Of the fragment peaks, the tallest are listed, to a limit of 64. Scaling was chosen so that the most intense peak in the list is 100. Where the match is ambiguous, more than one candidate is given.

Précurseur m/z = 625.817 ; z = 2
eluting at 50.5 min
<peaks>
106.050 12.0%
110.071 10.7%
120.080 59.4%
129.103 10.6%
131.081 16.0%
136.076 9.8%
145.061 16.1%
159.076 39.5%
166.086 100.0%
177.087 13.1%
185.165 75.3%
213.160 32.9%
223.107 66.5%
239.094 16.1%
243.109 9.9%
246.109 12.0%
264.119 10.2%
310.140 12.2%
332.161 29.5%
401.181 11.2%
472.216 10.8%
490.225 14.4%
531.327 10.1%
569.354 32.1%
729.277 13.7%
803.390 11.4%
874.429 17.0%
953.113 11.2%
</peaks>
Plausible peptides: {"IVGDPYASAISAS": "very strong, 99%"}
PTMs: none | Calculated mass: 1249.6190 Da | Intensity explained: 38% | Backbone bonds with an ion: 6 of 12 | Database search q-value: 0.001 | Protein match: Exo-beta-1,3-glucanase, putative (AFUA_3G07520, Q4WWY2) | Protein positions: 504-516
Assigned peaks: {"y1": 106.050, "Y immonium": 136.076, "y2-H2O": 159.076, "y2": 177.087, "a2": 185.165, "b2": 213.160, "y3-H2O": 246.109, "y3": 264.119, "internal PYA": 332.161, "b8": 803.390, "b9": 874.429}

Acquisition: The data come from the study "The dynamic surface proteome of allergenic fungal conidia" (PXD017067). Digestion enzyme: trypsin. The data come from Q Exactive.